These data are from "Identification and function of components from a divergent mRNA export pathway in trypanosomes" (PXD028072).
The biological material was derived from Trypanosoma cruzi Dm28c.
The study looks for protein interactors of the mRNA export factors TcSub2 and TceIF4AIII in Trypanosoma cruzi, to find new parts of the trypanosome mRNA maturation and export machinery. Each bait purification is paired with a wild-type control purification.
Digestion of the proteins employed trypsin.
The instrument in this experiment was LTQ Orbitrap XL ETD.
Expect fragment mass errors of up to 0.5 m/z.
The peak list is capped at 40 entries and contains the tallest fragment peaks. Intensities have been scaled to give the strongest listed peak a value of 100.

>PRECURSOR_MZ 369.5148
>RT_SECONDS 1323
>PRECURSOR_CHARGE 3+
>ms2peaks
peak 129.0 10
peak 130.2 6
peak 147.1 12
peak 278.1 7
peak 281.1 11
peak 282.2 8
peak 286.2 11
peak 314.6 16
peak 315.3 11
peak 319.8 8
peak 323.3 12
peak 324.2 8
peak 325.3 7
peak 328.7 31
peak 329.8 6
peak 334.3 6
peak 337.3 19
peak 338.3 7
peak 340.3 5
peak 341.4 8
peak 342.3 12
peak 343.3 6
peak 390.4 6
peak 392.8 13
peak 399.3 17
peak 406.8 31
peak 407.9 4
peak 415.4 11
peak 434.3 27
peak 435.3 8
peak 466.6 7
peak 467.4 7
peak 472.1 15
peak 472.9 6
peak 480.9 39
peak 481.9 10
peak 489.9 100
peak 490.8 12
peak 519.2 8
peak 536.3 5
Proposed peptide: KYT[+27.9949]DHGVMK
Est. probability: 80%
Peak identities: 489.9 y8^2 | 480.9 b8^2 | 434.3 y4 | 337.3 b5^2 | 147.1 y1 | 286.2 y5^2 | 415.4 b7^2 | 129.0 y1-H2O | 435.3 y4 13C | 278.1 y2 | 536.3 b4